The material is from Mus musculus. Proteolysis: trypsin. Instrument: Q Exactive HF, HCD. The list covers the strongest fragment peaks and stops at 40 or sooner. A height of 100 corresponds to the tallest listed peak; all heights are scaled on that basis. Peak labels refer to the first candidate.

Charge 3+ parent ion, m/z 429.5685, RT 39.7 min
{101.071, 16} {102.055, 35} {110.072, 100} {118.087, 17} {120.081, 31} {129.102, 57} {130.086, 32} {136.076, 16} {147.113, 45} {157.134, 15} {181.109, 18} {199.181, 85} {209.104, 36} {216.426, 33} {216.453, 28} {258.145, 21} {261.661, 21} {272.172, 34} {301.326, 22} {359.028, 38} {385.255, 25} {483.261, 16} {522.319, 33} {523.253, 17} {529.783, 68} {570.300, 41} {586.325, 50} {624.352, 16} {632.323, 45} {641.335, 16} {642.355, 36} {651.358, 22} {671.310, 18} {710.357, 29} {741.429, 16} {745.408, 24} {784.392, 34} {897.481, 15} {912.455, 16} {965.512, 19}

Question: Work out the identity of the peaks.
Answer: y2 (272.172); y3 (385.255); y4 (522.319); y4++ (261.661); y5 (651.358); y9 (965.512); y9++ (483.261); b2 (209.104); a2 (181.109); int. GSL (258.145); E immonium (102.055); H immonium (110.072)

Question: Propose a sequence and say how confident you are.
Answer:
1. HALGGSLEHLPR	99%

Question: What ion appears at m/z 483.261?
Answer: mz=483.261; ion=y9++; description=the last 9 residues (GGSLEHLPR), charge 2+

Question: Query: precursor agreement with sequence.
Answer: Taking 429.5703 as the calculated m/z, the error equals -4.2 ppm.

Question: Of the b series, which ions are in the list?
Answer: b2.